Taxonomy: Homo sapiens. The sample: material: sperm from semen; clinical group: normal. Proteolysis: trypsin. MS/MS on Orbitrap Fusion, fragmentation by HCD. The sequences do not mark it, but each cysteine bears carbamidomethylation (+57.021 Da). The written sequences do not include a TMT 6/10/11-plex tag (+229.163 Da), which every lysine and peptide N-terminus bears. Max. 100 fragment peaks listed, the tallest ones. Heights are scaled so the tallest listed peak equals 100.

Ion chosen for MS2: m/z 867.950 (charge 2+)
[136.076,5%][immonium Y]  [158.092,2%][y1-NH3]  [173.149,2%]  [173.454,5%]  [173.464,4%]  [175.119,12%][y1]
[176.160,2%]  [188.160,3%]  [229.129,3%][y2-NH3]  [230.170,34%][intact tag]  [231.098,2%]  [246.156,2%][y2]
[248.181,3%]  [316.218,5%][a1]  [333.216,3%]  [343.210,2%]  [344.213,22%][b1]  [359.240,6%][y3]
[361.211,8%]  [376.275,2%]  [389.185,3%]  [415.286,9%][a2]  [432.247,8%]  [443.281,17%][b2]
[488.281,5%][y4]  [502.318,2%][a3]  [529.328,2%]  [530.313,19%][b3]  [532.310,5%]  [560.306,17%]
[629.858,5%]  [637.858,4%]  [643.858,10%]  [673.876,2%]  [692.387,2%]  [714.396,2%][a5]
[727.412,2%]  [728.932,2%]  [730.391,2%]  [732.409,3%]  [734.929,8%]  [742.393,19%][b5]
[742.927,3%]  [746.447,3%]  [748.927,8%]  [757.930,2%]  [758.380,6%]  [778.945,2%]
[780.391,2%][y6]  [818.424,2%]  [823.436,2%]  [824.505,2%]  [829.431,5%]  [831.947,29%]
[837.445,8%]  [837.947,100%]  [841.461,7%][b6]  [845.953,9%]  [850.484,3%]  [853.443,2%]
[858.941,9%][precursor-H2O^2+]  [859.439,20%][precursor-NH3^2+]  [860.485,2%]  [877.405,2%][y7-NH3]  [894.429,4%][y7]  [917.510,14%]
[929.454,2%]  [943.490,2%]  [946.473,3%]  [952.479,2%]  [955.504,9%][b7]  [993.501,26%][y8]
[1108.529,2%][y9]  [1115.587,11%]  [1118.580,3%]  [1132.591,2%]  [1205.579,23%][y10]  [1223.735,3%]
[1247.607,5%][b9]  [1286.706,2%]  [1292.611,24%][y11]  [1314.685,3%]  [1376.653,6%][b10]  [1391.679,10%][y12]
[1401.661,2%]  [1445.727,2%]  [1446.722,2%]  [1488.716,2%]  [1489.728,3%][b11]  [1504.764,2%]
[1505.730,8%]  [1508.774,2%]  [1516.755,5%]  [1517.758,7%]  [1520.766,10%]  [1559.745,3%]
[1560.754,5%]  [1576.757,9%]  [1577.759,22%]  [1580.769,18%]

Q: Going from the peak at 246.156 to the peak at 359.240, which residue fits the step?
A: The match is leucine or isoleucine (L/I): gap 113.084, residue mass 113.084.

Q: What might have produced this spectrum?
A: NVSPDVNYEELAR (confident)

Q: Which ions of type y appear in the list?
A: y1, y2, y3, y4, y6, y7, y8, y9, y10, y11 and y12.

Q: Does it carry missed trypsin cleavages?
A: Zero.